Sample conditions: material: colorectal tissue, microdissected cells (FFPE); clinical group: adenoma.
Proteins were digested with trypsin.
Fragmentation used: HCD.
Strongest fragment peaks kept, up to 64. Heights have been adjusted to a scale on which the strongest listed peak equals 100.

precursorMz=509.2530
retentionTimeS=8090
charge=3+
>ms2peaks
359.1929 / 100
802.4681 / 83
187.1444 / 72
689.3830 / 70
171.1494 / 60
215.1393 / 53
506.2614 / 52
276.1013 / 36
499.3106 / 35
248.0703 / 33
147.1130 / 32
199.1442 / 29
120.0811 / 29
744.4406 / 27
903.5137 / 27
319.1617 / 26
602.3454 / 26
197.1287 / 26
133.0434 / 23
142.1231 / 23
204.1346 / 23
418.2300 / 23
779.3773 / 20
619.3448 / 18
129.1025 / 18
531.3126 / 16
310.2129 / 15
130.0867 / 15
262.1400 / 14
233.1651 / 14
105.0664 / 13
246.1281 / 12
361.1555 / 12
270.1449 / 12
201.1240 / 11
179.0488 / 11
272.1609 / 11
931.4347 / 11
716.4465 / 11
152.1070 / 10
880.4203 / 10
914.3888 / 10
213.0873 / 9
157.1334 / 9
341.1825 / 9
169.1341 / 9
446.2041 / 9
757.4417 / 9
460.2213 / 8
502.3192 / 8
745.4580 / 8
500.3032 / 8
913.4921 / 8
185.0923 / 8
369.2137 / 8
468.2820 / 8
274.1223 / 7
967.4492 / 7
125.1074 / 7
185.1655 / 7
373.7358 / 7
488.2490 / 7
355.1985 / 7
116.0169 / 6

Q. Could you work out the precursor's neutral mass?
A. Subtract 1.00728 from the m/z and multiply the result by 3: 1524.737 Da.

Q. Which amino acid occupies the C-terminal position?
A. Lysine [K].

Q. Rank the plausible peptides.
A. VVSC(cam)LSTC(cam)IFPDK (confidence 99%)

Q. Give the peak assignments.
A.
m/z 120.0811: F immonium
m/z 129.1025: y(1)-H2O
m/z 130.0867: y(1)-NH3
m/z 133.0434: C(cam) immonium
m/z 147.1130: y(1)
m/z 171.1494: a(2)
m/z 199.1442: b(2)
m/z 262.1400: y(2)
m/z 341.1825: y(3)-H2O
m/z 359.1929: y(3)
m/z 361.1555: internal SC(cam)L
m/z 446.2041: b(4)
m/z 460.2213: internal VSC(cam)L
m/z 488.2490: y(4)-H2O
m/z 506.2614: y(4)
m/z 619.3448: y(5)
m/z 779.3773: y(6)
m/z 880.4203: y(7)
m/z 967.4492: y(8)

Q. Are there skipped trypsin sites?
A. No missed cleavages.

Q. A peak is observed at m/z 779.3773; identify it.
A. m/z 779.3773 represents y(6), namely the last 6 residues (CIFPDK), charge 1+.

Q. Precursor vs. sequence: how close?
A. m/z (calc) = 509.2512; error = +3.6 ppm.